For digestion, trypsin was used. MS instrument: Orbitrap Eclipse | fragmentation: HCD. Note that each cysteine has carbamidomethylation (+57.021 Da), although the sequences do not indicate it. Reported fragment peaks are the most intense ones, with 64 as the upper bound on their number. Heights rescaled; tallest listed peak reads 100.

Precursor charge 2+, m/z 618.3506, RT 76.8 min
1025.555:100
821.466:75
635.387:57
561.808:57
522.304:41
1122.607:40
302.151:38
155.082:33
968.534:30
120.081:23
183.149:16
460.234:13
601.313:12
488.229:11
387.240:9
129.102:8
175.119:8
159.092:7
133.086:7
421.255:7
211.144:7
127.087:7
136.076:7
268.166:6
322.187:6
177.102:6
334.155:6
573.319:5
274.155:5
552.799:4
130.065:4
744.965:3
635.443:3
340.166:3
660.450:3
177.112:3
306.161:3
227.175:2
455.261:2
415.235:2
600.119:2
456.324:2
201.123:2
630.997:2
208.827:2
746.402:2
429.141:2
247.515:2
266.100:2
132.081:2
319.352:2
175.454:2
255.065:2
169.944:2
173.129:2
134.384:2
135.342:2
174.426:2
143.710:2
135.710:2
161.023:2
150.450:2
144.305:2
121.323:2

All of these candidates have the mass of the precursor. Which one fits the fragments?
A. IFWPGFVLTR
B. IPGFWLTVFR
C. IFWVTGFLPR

Chosen: B (IPGFWLTVFR).

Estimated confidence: firm, 99%
Identified fragments: 175.119 [y1], 322.187 [y2], 421.255 [y3], 522.304 [y4], 635.387 [y5], 821.466 [y6], 968.534 [y7], 1025.555 [y8], 1122.607 [y9], 561.808 [y9^2+], 211.144 [b2], 268.166 [b3], 415.235 [b4], 601.313 [b5], 552.799 [y9-H2O^2+], 183.149 [a2], 387.240 [a4], 573.319 [a5], 127.087 [internal PG-CO], 155.082 [internal PG], 173.129 [internal TV-CO], 201.123 [internal TV], 302.151 [internal PGF], 306.161 [internal FW-CO], 334.155 [internal FW], 488.229 [internal PGFW], 120.081 [Imm-F], 159.092 [Imm-W]